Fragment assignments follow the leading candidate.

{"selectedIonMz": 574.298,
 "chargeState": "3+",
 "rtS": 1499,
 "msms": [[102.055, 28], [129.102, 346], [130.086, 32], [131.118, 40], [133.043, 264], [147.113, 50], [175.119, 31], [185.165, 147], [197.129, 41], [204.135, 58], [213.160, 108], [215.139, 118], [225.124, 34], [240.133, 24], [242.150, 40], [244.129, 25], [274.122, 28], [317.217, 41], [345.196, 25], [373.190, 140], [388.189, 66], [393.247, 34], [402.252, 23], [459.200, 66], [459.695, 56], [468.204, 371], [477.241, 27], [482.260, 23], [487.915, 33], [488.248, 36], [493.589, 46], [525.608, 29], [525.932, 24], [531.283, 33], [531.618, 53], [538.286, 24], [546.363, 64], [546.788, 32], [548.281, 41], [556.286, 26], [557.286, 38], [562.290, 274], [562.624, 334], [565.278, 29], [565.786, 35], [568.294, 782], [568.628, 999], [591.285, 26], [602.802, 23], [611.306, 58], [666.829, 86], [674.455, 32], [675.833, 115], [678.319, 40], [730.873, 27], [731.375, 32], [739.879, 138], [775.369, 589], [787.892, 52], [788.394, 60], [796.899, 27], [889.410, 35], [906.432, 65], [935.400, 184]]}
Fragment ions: y1 +K = 147.113, y2 +G = 204.135, y3 +L = 317.217, y5 +TK = 546.363, y6 +K = 674.455, y7(2+) +E = 402.252, y9(2+) +C(+57.02)E = 546.788, y10(2+) +E = 611.306, y11(2+) +E = 675.833, y12(2+) +K = 739.879, y12(3+) = 493.589, y13(3+) +L = 531.283, b7(2+) = 459.695, b13(2+) = 787.892, y1-18 = 129.102, y1-17 = 130.086, y7-18(2+) = 393.247, y10-17(2+) = 602.802, y11-18(2+) = 666.829, y12-18(2+) = 730.873, y12-17(2+) = 731.375, b2-18 = 225.124, b4-18 = 482.260, a1 = 102.055, a2 = 215.139, precursor-18(3+) = 568.294, precursor-17(3+) = 568.628, Imm-C(cam) = 133.043, y13(3+)+i = 531.618, b13(2+)+i = 788.394
ID: ELKEEC(+57.02)EEKTKLGK (high, 99%)
Molecular formula: C72H125N19O27S
From protein: Rho-associated protein kinase 2 (ROCK2, O75116)
Protein's organism: Homo sapiens
Precursor neutral mass: 1719.872 Da
Order not shown by the fragments: C6-E7, T10-K11
Probably co-isolated: VLC(+57.02)PSNSSQR (2+), giving y1 = 175.119, b2 = 213.160, b3 = 373.190, y4 = 477.241, y5 = 591.285, y6 = 678.319, y7 = 775.369, y8 = 935.400

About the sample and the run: Sample species: Homo sapiens. Experimental condition: material: cultured breast cancer cells. The digest was prepared with trypsin. Ions fragmented via HCD.